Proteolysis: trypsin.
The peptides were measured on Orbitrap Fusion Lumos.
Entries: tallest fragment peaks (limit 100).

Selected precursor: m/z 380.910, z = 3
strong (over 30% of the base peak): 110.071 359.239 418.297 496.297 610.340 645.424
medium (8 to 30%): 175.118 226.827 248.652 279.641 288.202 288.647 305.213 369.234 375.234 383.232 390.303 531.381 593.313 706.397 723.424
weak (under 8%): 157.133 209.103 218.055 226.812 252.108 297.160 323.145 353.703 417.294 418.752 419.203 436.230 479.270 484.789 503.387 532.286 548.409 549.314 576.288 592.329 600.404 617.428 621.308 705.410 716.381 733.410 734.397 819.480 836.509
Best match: [TMTpro]-LINHAIR
Probability: 0.99
Alternative assignments: none
Chemical formula: C45[13C]7H90N14[15N]2O12
Intensity explained: 84%
Backbone bonds with an ion: 6 of 6
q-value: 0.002
Order not fixed by the main ion series: none
Explained peaks: y1 at 175.118, y2 at 288.202, y3 at 359.239, y4 at 496.297, y4++ at 248.652, y5 at 610.340, y6 at 723.424, b1 at 418.297, b2 at 531.381, b3 at 645.424, y4-NH3 at 479.270, y5-NH3 at 593.313, y5-NH3++ at 297.160, y6-NH3 at 706.397, y6-NH3++ at 353.703, b4-NH3++ at 383.232, b5-NH3++ at 418.752, a1 at 390.303, a2 at 503.387, a3 at 617.428, parent-NH3+++ at 375.234, internal-HA at 209.103, internal-NH at 252.108, internal-NHA at 323.145, internal-INHA at 436.230, Imm-H at 110.071, cleaved tag at 305.213